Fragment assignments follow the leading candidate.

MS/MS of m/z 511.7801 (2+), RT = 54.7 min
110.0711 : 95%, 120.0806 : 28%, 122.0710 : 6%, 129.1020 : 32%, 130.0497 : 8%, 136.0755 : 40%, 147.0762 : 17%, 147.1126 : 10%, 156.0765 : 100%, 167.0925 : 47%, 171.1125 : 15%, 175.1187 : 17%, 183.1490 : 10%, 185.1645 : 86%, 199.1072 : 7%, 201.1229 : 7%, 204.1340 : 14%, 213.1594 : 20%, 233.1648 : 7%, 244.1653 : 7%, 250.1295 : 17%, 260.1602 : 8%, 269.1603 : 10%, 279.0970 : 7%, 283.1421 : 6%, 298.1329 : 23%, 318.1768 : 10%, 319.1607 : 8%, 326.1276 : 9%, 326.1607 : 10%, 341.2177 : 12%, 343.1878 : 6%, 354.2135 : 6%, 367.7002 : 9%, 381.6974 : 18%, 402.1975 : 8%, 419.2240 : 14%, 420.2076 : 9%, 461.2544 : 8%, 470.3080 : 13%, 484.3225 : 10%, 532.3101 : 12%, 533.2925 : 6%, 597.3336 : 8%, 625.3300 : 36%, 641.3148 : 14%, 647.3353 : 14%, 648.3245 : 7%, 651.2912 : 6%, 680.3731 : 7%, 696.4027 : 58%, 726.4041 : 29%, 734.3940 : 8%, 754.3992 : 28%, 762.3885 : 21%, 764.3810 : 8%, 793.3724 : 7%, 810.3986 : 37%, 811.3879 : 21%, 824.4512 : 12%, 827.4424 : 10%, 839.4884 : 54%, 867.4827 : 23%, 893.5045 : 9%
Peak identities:
| m/z | ion |
|---|---|
| 147.1126 | y1 |
| 204.1340 | y2 |
| 318.1768 | y3 |
| 419.2240 | y4 |
| 532.3101 | y5 |
| 647.3353 | y6 |
| 810.3986 | y7 |
| 213.1594 | b2 |
| 129.1020 | y1-H2O |
| 402.1975 | y4-NH3 |
| 793.3724 | y7-NH3 |
| 185.1645 | a2 |
| 136.0755 | imm(Y) |
Potential peptides:
1. LVYDITNGK (high, 99%)
Formula: C46H75N11O15
Theoretical neutral mass: 1021.5444 Da
Bonds covered: 7 of 8
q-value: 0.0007
Peptide ends: one end was not made by the enzyme

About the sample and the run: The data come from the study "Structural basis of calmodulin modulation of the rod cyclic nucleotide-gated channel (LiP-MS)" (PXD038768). Species: Bos taurus. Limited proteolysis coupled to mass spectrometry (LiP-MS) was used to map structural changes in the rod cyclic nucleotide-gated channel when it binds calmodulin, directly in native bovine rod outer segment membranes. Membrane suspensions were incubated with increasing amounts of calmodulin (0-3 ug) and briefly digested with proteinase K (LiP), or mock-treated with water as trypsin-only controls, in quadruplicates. Sample details: material: rod outer segment membranes. Proteolysis was carried out with trypsin. The fragmentation method was HCD, and the measurements were made on Orbitrap Exploris 480.